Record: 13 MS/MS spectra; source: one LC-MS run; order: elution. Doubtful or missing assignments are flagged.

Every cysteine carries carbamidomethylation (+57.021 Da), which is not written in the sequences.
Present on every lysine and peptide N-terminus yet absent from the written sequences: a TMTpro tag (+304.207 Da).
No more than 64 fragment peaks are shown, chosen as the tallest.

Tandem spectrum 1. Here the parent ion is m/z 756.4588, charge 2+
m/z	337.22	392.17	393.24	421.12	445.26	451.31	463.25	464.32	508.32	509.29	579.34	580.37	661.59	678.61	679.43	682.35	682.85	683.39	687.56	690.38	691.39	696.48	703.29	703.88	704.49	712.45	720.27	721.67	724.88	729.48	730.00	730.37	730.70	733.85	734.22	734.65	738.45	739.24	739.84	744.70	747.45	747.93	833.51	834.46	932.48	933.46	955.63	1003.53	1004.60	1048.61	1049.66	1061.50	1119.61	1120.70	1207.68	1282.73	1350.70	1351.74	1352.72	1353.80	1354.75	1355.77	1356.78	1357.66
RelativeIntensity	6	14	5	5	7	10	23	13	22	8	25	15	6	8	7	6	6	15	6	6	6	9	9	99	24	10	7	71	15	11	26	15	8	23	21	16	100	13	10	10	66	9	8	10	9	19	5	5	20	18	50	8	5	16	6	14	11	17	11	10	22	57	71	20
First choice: SAPTTAVAGK at M+1 (0.99)
Modifications: only the fixed ones
Fragment matches: 392.17 -> b1, 393.24 -> b1 13C, 445.26 -> b2-H2O, 451.31 -> y1, 463.25 -> b2, 508.32 -> y2, 509.29 -> y2 13C, 579.34 -> y3, 678.61 -> y4, 833.51 -> b6, 932.48 -> b7, 933.46 -> y7-H2O, 1003.53 -> b8, 1048.61 -> y8, 1119.61 -> y9

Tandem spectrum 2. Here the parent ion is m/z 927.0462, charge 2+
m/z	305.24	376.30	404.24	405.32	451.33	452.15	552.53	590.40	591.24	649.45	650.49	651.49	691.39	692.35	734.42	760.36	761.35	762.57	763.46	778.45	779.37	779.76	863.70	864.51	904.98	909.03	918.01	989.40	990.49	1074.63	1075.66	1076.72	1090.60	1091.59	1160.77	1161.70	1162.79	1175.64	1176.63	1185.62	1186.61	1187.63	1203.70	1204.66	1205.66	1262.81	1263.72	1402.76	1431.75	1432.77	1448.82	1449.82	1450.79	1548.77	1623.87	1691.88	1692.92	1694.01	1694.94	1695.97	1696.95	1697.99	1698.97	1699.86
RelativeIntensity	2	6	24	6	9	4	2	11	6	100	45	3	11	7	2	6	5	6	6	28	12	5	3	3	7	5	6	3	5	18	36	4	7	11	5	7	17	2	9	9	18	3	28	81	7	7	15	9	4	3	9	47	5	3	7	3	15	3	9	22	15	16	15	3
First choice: VWTSPNTLPTK at M+1 (0.65); else VWTSPN[+0.9840]TLPTK (0.30)
Fragment matches for the leading candidate: 376.30 -> a1, 404.24 -> b1, 405.32 -> b1 13C, 451.33 -> y1, 452.15 -> y1 13C, 552.53 -> y2, 590.40 -> b2, 649.45 -> y3, 650.49 -> y3 13C, 691.39 -> b3, 692.35 -> b3 13C, 760.36 -> b4-H2O, 762.57 -> y4, 778.45 -> b4, 779.37 -> b4 13C, 863.70 -> y5, 989.40 -> b6, 1074.63 -> y7, 1090.60 -> b7, 1161.70 -> y8, 1175.64 -> a8, 1185.62 -> b8-H2O, 1186.61 -> b8-NH3, 1187.63 -> b8-NH3 13C, 1203.70 -> b8, 1262.81 -> y9, 1431.75 -> y10-NH3, 1432.77 -> y10-NH3 13C, 1448.82 -> y10

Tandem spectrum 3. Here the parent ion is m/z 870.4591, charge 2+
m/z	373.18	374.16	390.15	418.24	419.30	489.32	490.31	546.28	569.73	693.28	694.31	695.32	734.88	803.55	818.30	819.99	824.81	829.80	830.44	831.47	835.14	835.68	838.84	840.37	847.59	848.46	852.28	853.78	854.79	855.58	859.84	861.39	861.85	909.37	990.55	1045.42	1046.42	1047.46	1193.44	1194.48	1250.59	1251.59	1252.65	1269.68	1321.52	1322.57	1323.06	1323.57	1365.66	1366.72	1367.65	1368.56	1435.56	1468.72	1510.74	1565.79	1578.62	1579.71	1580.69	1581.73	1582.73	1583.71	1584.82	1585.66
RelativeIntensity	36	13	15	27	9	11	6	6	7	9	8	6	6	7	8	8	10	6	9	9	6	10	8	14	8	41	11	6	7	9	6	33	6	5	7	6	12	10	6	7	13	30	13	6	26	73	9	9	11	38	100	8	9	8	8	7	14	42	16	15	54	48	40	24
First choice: IAGFHCFLDTPR at M+2 (0.80)
Fragment matches: 373.18 -> y3, 390.15 -> a1, 418.24 -> b1, 419.30 -> b1 13C, 489.32 -> b2, 546.28 -> b3, 693.28 -> b4, 830.44 -> b5, 861.39 -> precursor-NH3++, 990.55 -> b6, 1045.42 -> y8, 1250.59 -> b8, 1365.66 -> b9

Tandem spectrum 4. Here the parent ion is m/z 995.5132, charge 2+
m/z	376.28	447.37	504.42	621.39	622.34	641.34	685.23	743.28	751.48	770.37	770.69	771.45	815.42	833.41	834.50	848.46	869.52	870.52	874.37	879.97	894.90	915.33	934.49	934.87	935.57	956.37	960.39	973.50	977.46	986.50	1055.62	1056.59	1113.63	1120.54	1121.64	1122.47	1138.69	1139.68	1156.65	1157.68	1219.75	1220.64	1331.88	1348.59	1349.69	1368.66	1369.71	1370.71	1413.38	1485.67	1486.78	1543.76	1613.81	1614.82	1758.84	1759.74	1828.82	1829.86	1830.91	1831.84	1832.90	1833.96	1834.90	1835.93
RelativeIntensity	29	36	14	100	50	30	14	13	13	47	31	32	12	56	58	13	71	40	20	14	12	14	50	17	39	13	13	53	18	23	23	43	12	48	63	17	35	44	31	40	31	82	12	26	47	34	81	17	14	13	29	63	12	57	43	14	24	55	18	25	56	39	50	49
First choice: AAGHEVWTPDLFEGR at M+1 (0.99)
Modifications: only the fixed ones
Fragment matches: 376.28 -> b1, 447.37 -> b2, 504.42 -> b3, 621.39 -> y5, 622.34 -> y5 13C, 641.34 -> b4, 743.28 -> y12++, 770.37 -> b5, 815.42 -> y7-H2O, 833.41 -> y7, 869.52 -> b6, 870.52 -> b6 13C, 934.49 -> y8, 1055.62 -> b7, 1120.54 -> y9, 1156.65 -> b8, 1219.75 -> y10, 1348.59 -> y11, 1368.66 -> b10, 1485.67 -> y12, 1613.81 -> y14

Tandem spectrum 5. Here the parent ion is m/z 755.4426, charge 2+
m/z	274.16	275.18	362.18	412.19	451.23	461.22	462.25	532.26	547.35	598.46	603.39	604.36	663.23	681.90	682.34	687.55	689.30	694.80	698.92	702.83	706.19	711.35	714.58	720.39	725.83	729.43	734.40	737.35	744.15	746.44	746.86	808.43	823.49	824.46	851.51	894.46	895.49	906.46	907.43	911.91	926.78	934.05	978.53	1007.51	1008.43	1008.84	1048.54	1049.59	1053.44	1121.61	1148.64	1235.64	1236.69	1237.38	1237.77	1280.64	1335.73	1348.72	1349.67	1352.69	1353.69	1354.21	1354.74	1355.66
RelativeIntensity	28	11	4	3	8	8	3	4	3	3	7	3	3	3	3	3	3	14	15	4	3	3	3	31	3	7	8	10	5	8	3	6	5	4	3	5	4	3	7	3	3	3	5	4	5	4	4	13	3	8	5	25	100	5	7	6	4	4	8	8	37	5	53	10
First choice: GVAAGYALIDVR at M+1 (0.85)
Modifications: only the fixed ones
Fragment matches: 274.16 -> y2, 362.18 -> b1, 461.22 -> b2, 462.25 -> b2 13C, 532.26 -> b3, 603.39 -> b4, 604.36 -> b4 13C, 823.49 -> b6, 894.46 -> b7, 906.46 -> y8, 1007.51 -> b8, 1048.54 -> y10, 1235.64 -> b10

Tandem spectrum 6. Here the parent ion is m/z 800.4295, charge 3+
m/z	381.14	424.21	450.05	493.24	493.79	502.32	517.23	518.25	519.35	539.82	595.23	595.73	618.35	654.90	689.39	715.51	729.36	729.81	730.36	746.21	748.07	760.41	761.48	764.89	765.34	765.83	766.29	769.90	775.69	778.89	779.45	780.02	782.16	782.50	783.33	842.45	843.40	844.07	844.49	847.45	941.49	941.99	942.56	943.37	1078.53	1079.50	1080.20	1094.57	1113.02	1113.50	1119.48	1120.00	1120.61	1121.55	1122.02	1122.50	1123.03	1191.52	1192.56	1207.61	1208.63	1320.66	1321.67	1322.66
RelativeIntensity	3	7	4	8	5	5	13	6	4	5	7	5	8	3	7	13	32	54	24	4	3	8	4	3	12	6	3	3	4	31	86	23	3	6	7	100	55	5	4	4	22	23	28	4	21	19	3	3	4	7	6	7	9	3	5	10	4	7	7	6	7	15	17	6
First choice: VDVAASCSLLHVPIDAAAER at M+1 (0.99)
Modifications: only the fixed ones
Fragment matches: 517.23 -> y5, 518.25 -> y5 13C, 539.82 -> y10++, 618.35 -> b3, 689.39 -> b4, 729.81 -> b11++, 760.41 -> b5, 761.48 -> b5 13C, 778.89 -> b12++, 842.45 -> y8, 843.40 -> y8 13C, 847.45 -> b6, 941.49 -> y9, 941.99 -> b15++, 1078.53 -> y10, 1094.57 -> b8, 1207.61 -> b9, 1320.66 -> b10

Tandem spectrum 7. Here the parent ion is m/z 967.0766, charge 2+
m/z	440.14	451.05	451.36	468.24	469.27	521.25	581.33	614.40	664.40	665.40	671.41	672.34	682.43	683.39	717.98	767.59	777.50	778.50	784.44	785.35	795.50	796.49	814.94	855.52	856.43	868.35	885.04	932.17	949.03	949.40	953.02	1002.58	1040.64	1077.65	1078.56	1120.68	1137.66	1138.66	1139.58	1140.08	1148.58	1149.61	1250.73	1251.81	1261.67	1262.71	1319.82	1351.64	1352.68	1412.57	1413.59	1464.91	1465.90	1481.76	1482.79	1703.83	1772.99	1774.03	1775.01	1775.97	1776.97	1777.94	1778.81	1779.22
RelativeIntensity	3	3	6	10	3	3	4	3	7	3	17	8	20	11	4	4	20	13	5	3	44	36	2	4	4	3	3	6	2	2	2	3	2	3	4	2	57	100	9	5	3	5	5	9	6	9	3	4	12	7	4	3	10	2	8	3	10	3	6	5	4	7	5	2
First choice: YLTIPGQAIGYK at M+1 (0.98)
Modifications: only the fixed ones
Fragment matches: 451.36 -> y1, 468.24 -> b1, 469.27 -> b1 13C, 581.33 -> b2, 614.40 -> y2, 664.40 -> b3-H2O, 671.41 -> y3, 672.34 -> y3 13C, 682.43 -> b3, 683.39 -> b3 13C, 777.50 -> b4-H2O, 784.44 -> y4, 795.50 -> b4, 855.52 -> y5, 1040.64 -> y7, 1077.65 -> b7, 1137.66 -> y8, 1148.58 -> b8, 1250.73 -> y9, 1261.67 -> b9, 1481.76 -> b11

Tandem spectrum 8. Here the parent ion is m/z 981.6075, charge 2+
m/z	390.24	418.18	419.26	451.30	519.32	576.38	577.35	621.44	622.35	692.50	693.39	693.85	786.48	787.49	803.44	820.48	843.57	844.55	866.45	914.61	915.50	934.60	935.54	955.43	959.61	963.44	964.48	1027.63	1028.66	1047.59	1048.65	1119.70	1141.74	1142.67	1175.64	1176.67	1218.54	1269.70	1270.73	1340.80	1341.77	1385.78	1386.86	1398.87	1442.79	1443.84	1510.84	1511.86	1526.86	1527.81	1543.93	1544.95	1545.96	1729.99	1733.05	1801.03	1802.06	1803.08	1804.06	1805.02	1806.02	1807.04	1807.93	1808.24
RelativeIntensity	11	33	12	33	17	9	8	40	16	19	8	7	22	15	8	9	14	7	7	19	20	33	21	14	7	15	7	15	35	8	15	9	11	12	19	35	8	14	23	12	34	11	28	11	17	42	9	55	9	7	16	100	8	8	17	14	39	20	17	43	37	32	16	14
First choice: ITGPLGAINQAGLK at M+1 (0.95)
Modifications: only the fixed ones
Fragment matches: 390.24 -> a1, 418.18 -> b1, 419.26 -> b1 13C, 451.30 -> y1, 519.32 -> b2, 576.38 -> b3, 621.44 -> y3, 622.35 -> y3 13C, 692.50 -> y4, 693.85 -> y11++, 786.48 -> b5, 803.44 -> y5-NH3, 820.48 -> y5, 843.57 -> b6, 844.55 -> b6 13C, 914.61 -> b7, 934.60 -> y6, 935.54 -> y6 13C, 1027.63 -> b8, 1047.59 -> y7, 1141.74 -> b9, 1175.64 -> y9, 1269.70 -> b10, 1270.73 -> y10-H2O, 1340.80 -> b11, 1385.78 -> y11, 1442.79 -> y12, 1510.84 -> b13, 1526.86 -> y13-NH3, 1527.81 -> y13-NH3 13C, 1543.93 -> y13

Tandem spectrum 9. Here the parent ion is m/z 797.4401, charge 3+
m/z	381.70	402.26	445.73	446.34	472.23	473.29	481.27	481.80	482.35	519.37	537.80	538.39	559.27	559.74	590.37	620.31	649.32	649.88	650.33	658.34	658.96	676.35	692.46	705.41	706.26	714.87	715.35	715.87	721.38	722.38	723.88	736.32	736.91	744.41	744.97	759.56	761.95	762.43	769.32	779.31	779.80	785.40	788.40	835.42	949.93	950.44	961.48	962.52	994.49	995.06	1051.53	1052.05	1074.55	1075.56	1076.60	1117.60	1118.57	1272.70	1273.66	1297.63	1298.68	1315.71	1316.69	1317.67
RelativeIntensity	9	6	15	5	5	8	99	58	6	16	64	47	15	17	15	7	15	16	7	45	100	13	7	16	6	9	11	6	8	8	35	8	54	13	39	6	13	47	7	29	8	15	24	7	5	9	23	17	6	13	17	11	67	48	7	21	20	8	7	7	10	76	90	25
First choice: TIADGQALPTPGEITFAINR at M+1 (0.98)
Modifications: only the fixed ones
Fragment matches: 381.70 -> b5++, 402.26 -> y3, 445.73 -> b6++, 473.29 -> y4, 481.27 -> b7++, 519.37 -> b2, 537.80 -> b8++, 559.74 -> y10++, 590.37 -> b3, 620.31 -> y5, 649.32 -> y12-H2O++, 658.34 -> y12++, 676.35 -> b11-H2O++, 705.41 -> b4, 706.26 -> b4 13C, 715.35 -> y13++, 721.38 -> y6, 744.41 -> b5-H2O, 762.43 -> b5, 769.32 -> b13-H2O++, 835.42 -> b14++, 949.93 -> b16-H2O++, 961.48 -> b7, 962.52 -> b7 13C, 994.49 -> b17++, 1051.53 -> b18++, 1074.55 -> b8, 1075.56 -> b8 13C, 1117.60 -> y10, 1272.70 -> b10, 1273.66 -> b10 13C, 1297.63 -> y12-H2O, 1298.68 -> y12-NH3, 1315.71 -> y12

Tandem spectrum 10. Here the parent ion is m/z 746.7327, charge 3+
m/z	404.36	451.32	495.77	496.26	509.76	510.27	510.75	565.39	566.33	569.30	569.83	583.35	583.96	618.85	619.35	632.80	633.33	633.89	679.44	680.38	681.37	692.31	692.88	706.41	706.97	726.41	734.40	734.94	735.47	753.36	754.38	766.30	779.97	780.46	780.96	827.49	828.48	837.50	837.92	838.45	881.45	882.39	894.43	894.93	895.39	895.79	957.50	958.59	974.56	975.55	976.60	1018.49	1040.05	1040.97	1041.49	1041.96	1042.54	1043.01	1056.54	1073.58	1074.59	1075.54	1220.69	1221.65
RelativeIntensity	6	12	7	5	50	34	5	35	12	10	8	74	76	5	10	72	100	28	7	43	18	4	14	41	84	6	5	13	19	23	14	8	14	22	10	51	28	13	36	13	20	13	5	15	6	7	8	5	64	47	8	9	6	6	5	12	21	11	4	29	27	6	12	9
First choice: VFSDQHFVFFN[+0.9840]NK (0.85); else VFSDQHFVFFNN[+0.9840]K (0.10)
Modifications: deamidation on N11
Fragment matches for the leading candidate: 404.36 -> b1, 451.32 -> y1, 509.76 -> b6++, 565.39 -> y2, 566.33 -> y2 13C, 583.35 -> b7++, 633.33 -> b8++, 679.44 -> y8++, 680.38 -> y3, 681.37 -> y3 13C, 706.41 -> b9++, 734.40 -> y9-H2O++, 753.36 -> b4, 754.38 -> b4 13C, 779.97 -> b10++, 827.49 -> y4, 828.48 -> y4 13C, 837.50 -> b11++, 881.45 -> b5, 882.39 -> b5 13C, 894.93 -> b12++, 957.50 -> y5-NH3, 958.59 -> y5-NH3 13C, 974.56 -> y5, 975.55 -> y5 13C, 1018.49 -> b6, 1056.54 -> y6-NH3, 1073.58 -> y6, 1220.69 -> y7, 1221.65 -> y7 13C

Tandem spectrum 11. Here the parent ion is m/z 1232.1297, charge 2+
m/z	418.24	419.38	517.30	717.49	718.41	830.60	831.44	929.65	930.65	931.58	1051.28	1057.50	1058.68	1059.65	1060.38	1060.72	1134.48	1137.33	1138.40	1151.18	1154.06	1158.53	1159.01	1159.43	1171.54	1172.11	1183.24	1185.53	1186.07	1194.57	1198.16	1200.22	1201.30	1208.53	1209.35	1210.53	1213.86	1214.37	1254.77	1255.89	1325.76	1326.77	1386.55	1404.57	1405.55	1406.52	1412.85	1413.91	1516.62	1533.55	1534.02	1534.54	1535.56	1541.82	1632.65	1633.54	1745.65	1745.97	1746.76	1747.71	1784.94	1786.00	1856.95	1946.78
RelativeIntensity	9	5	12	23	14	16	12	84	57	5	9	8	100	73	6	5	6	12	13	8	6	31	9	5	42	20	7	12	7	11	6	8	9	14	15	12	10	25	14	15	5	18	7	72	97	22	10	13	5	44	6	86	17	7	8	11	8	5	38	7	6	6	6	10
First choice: IVTVLVEPVASGADEAEEGESG at M+1 (0.90)
Modifications: only the fixed ones
Fragment matches: 418.24 -> b1, 517.30 -> b2, 717.49 -> b4, 830.60 -> b5, 929.65 -> b6, 930.65 -> b6 13C, 1058.68 -> b7, 1059.65 -> b7 13C, 1137.33 -> y12, 1208.53 -> y13, 1254.77 -> b9, 1325.76 -> b10, 1386.55 -> y15-H2O, 1404.57 -> y15, 1412.85 -> b11, 1516.62 -> y16-NH3, 1533.55 -> y16, 1632.65 -> y17, 1745.65 -> y18, 1784.94 -> b15, 1786.00 -> b15 13C

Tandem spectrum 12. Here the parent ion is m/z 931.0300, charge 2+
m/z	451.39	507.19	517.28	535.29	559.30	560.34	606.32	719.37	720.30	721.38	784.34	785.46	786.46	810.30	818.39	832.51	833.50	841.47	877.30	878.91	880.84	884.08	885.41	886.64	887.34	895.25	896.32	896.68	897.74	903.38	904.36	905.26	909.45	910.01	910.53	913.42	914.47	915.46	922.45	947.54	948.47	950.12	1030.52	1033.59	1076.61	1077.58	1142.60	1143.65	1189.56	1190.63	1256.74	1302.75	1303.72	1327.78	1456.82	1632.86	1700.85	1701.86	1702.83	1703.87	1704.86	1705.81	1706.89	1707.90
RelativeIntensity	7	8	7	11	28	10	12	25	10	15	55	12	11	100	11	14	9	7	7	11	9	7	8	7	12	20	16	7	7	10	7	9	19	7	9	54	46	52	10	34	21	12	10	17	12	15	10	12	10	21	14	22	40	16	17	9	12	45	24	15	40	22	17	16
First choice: TEALLDELLPTWR (0.90)
Modifications: only the fixed ones
Fragment matches: 517.28 -> b2-H2O, 535.29 -> b2, 559.30 -> y4, 560.34 -> y4 13C, 606.32 -> b3, 719.37 -> b4, 720.30 -> b4 13C, 785.46 -> y6, 832.51 -> b5, 833.50 -> b5 13C, 896.68 -> y7-H2O, 914.47 -> y7, 947.54 -> b6, 948.47 -> b6 13C, 1076.61 -> b7, 1142.60 -> y9, 1189.56 -> b8, 1302.75 -> b9

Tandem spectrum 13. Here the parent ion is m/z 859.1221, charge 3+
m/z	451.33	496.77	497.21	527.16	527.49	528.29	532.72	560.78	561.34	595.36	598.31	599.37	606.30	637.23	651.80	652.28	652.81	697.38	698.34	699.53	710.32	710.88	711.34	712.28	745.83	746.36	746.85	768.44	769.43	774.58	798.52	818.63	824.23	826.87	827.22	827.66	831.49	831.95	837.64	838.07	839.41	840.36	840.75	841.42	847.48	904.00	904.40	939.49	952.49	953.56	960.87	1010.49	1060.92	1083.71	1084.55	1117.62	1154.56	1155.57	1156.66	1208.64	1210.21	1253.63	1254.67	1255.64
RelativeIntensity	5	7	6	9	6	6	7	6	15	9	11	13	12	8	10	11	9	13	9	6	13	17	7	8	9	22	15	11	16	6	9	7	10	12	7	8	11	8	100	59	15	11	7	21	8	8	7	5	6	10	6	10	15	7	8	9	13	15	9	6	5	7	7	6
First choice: DVSPAAM[+15.9949]AGSLVAMLAAVASHQR at M+2 (0.90)
Modifications: oxidation on M7
Fragment matches: 527.16 -> y4, 598.31 -> y5, 606.30 -> b3, 651.80 -> b11-H2O++, 697.38 -> y6, 710.32 -> b12++, 745.83 -> b13++, 746.85 -> y15-H2O++, 768.44 -> y7, 839.41 -> y8, 952.49 -> y9, 1154.56 -> y11, 1253.63 -> y12

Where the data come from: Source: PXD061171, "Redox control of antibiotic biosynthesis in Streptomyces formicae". The sample was sourced from Streptomyces formicae. Experimental condition: material: whole-cell biomass; medium: SFM agar; time: 5 days growth. Digested with trypsin. Spectra were acquired by CID fragmentation; the instrument was Orbitrap Eclipse. Low-resolution MS/MS; allow 0.5 m/z on fragment masses.